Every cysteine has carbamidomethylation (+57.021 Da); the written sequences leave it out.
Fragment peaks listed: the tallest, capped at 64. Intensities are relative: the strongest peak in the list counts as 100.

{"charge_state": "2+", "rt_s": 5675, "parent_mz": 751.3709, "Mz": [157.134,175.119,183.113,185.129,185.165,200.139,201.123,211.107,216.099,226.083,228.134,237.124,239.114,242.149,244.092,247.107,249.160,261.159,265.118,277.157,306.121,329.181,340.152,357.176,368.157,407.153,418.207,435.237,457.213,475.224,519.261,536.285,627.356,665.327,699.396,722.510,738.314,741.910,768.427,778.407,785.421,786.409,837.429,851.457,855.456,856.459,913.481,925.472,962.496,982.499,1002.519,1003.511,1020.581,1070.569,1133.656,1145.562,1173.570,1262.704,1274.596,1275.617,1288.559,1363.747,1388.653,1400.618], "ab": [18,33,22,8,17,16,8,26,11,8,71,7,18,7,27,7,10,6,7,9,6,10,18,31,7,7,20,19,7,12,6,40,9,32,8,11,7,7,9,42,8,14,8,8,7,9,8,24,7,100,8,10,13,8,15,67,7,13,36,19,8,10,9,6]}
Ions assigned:
y(1): 175.119
a(2): 200.139
b(2)-NH3: 211.107
NE-CO internal: 216.099
NE-H2O internal: 226.083
b(2): 228.134
NE internal: 244.092
FL internal: 261.159
a(3): 329.181
b(3)-NH3: 340.152
b(3): 357.176
NEY internal: 407.153
y(3)-NH3: 418.207
y(3): 435.237
y(4)-NH3: 519.261
y(4): 536.285
y(5): 665.327
y(6): 778.407
b(7): 837.429
y(7): 925.472
y(8): 982.499
y(9): 1145.562
y(10): 1274.596
y(11): 1388.653
Peptide matches:
#1 LNEYGFLETPYR: very strong
Formula: C70H100N16O21; Calculated monoisotopic mass: 1500.7249 Da; Share of listed intensity explained: 63%; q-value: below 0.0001; Source protein: DNA-directed RNA polymerase subunit beta (rpoB, Q1LI20); Protein positions: 585-596
Likely co-fragmented peptide: AGLKPSDVSFIGVGASAGAVAAM[Oxidation]R (3+, m/z 750.06): b(3) 242.149, b(8) 768.427, b(9) 855.456, b(10) 1002.519

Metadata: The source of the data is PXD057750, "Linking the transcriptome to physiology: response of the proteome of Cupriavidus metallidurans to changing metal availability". Sample organism: Cupriavidus metallidurans CH34. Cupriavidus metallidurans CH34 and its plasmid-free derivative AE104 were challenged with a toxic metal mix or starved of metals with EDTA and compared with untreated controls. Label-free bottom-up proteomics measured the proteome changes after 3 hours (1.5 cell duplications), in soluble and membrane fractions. Proteolysis was carried out with trypsin. Data were collected with HCD fragmentation on Orbitrap Exploris 480.